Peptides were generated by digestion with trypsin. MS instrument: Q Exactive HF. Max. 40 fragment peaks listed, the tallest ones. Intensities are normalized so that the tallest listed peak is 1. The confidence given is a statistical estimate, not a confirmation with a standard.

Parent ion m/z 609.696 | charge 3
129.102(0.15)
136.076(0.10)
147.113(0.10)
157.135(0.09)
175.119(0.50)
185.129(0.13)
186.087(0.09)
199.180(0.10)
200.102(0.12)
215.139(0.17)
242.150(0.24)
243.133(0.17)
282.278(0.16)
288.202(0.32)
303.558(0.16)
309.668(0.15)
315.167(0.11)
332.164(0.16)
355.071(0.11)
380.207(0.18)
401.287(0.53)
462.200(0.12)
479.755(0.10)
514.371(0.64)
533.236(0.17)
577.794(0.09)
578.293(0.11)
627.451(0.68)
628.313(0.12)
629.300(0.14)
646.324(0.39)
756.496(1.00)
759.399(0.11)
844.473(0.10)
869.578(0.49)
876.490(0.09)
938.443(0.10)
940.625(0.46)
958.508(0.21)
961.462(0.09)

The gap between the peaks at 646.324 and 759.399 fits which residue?
The gap is 113.075, which matches leucine or isoleucine (L/I), residue mass 113.084.

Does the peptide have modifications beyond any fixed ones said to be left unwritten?
Yes (oxidation on M4).

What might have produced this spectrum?
NSLM[Oxidation]AILQALELLLIR, 99%

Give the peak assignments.
157.135 internal-AI-CO; 175.119 y1; 185.129 internal-AI; 200.102 internal-QA; 215.139 internal-LE-CO; 242.150 internal-LQ; 243.133 internal-LE; 288.202 y2; 315.167 b3; 332.164 internal-LM[Oxidation]A; 401.287 y3; 462.200 b4; 514.371 y4; 533.236 b5; 627.451 y5; 628.313 b6-H2O; 629.300 b6-NH3; 646.324 b6; 756.496 y6; 759.399 b7; 869.578 y7; 940.625 y8; 958.508 b9

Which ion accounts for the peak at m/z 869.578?
The peak at m/z 869.578 is y7: the last 7 residues (LELLLIR), charge 1+.